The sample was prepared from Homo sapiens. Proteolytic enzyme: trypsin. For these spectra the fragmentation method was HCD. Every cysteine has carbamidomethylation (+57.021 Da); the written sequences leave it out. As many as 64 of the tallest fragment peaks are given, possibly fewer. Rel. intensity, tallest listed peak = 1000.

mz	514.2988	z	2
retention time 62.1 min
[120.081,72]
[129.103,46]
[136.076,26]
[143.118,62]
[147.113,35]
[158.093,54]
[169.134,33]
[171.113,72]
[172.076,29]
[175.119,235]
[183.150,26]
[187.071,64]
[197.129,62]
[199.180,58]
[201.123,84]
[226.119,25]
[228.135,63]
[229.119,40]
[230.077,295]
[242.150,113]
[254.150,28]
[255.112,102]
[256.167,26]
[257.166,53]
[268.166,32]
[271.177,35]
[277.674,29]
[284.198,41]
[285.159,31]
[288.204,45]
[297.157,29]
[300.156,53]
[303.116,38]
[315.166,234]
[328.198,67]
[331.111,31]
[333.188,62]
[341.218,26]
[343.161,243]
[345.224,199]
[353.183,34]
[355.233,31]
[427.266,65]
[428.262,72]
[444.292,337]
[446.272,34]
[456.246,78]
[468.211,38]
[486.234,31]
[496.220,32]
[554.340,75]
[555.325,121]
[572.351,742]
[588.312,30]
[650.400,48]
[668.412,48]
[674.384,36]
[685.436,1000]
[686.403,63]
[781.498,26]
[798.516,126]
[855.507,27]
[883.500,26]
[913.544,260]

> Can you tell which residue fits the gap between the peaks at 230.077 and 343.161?
The peaks are 113.084 apart, matching leucine or isoleucine (L/I) with residue mass 113.084.

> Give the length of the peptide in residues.
Residues: 9.

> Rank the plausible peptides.
[Carbamyl]-ADILQVGLR
Est. probability: 0.99

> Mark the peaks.
m/z 143.118: int. GL-CO
m/z 158.093: y(1)-NH3
m/z 171.113: int. GL
m/z 175.119: y(1)
m/z 201.123: int. DI-CO
m/z 228.135: int. QV
m/z 229.119: int. DI
m/z 230.077: b(2)
m/z 242.150: int. LQ
m/z 271.177: y(2)-NH3
m/z 288.204: y(2)
m/z 315.166: a(3)
m/z 328.198: y(3)-NH3
m/z 341.218: int. LQV
m/z 343.161: b(3)
m/z 345.224: y(3)
m/z 355.233: int. ILQ
m/z 427.266: y(4)-NH3
m/z 444.292: y(4)
m/z 456.246: b(4)
m/z 555.325: y(5)-NH3
m/z 572.351: y(5)
m/z 668.412: y(6)-NH3
m/z 685.436: y(6)
m/z 781.498: y(7)-NH3
m/z 798.516: y(7)
m/z 913.544: y(8)

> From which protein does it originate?
Polyadenylate-binding protein-interacting protein 1 (PAIP1, Q9H074), residues 293 to 301.